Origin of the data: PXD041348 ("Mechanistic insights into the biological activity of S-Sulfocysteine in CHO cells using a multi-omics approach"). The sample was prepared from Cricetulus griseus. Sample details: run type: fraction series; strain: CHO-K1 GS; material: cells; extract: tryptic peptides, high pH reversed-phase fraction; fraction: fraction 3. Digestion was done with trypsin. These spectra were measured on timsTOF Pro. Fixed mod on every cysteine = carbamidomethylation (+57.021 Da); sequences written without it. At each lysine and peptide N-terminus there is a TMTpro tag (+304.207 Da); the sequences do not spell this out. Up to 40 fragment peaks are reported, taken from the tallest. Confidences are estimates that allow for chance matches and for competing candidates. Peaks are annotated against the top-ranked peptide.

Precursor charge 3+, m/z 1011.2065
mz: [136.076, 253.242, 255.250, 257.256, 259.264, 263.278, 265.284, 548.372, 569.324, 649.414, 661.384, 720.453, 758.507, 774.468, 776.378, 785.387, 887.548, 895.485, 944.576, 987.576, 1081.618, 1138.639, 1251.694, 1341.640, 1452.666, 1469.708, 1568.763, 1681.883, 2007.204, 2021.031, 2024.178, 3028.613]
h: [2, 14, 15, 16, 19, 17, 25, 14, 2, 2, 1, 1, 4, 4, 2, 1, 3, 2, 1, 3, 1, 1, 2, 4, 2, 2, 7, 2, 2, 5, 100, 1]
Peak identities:
548.372: y2 +PK
758.507: y4 +PI
987.576: y7 +GGD
1251.694: y9 +TY
569.324: b2 +YT
895.485: b5 +PTQ
1341.640: b9
1469.708: b10 +Q
1568.763: b11 +V
1452.666: b10-NH3
136.076: immonium Y
Interpretation: YTPTQQGNM(+15.99)QVLVTYGGDPIPK
Confidence: good
Modified residues: oxidation on M9
Chemical formula: C123[13C]14H217N29[15N]4O41S
Explained intensity: 16%
Bonds covered: 9 of 21
Neutral mass: 3030.598 Da